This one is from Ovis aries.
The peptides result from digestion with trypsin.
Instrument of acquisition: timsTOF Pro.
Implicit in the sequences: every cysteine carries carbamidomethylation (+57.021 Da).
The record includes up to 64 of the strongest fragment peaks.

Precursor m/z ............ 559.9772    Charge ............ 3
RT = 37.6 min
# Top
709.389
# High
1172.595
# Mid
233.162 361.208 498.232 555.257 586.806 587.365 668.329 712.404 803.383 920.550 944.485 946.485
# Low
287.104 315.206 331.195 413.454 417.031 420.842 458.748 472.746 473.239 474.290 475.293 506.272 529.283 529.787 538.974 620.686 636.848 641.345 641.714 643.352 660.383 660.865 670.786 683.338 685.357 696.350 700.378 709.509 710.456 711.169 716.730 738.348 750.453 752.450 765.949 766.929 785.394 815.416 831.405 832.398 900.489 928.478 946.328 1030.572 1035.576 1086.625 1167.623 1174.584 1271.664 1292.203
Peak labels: y12^2 (709.389), internal-PREN[Deamidated] (498.232), y5 (587.365), y8 (920.550), internal-PREN[Deamidated]G (555.257), y3 (361.208), a2 (233.162), b8 (928.478), a8 (900.489), y12-H2O^2 (700.378), y6 (750.453), b5 (643.352), y11^2 (660.865), y4 (474.290), b7 (815.416), y9 (1035.576)
Hits:
1. FIPREN[Deamidated]GIYLIDVK - confident
Formula: C79H124N18O22
Theoretical neutral mass: 1676.9138 Da
Mass error: -2.4 ppm
Explained intensity: 41%
Observed mass: 1676.910 Da
Residues whose order the peaks leave open: F1-I2, R4-E5, D12-K14